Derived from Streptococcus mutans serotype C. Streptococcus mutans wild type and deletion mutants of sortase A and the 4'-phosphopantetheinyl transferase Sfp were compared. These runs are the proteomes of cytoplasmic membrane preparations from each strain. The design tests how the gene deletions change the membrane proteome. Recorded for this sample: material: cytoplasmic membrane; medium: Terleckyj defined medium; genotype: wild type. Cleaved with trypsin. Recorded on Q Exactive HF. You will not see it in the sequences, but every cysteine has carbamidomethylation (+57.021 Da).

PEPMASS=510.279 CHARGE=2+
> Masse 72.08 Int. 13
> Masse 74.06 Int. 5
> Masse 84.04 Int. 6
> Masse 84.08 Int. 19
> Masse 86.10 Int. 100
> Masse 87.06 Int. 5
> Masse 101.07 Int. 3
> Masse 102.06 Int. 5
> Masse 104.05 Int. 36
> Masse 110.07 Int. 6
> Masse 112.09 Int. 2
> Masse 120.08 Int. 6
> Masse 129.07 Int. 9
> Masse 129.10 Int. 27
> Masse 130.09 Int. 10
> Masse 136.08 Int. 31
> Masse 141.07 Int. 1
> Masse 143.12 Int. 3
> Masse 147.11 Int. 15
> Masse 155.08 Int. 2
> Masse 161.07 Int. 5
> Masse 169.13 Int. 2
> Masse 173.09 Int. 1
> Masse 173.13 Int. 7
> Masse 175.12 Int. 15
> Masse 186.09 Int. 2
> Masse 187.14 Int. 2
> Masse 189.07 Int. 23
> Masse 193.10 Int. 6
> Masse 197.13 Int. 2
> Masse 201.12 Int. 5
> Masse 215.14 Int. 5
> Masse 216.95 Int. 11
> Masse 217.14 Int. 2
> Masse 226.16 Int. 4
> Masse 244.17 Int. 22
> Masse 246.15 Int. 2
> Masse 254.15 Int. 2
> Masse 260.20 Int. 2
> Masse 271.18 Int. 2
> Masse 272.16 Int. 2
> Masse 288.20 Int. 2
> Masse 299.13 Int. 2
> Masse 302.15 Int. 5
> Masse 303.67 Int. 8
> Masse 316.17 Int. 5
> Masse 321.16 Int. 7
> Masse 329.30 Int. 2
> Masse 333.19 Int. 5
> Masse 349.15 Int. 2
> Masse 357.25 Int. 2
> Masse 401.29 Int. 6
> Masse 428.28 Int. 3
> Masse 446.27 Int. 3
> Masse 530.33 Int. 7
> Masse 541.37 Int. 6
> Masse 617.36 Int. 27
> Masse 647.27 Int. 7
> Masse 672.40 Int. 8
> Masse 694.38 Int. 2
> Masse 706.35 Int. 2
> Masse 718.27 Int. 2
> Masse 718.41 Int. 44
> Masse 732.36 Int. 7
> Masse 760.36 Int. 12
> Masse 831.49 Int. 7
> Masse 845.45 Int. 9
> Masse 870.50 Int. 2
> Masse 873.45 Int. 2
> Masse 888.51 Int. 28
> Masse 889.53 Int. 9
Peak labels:
74.06: imm. T
84.04: imm. E-H2O
86.10: imm. L/I
102.06: imm. E
104.05: imm. M
112.09: imm. R-NH3
161.07: a2
175.12: y1
187.14: int. LT-CO
189.07: b2
197.13: int. LT-H2O
215.14: int. LT
254.15: int. GLT-H2O
271.18: y2-NH3
272.16: int. GLT
288.20: y2
302.15: b3
401.29: y3
530.33: y4
617.36: y5
718.41: y6
732.36: b7
831.49: y7
845.45: b8
870.50: y8-H2O
888.51: y8
Suggested sequence: MGLTSEILR
Probability correct: 0.90
Alternative assignments: none
Mods: none
Cleavages seen: 8 of 8
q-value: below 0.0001
Species: Streptococcus mutans
Order not fixed by the main ion series: none
Looks chimeric with: AGGYMIALPK/2 at m/z 510.78, with b2 129.07, y1 147.11, b3 186.09, y2 244.17, b4 349.15, y3 357.25, y4 428.28, y5 541.37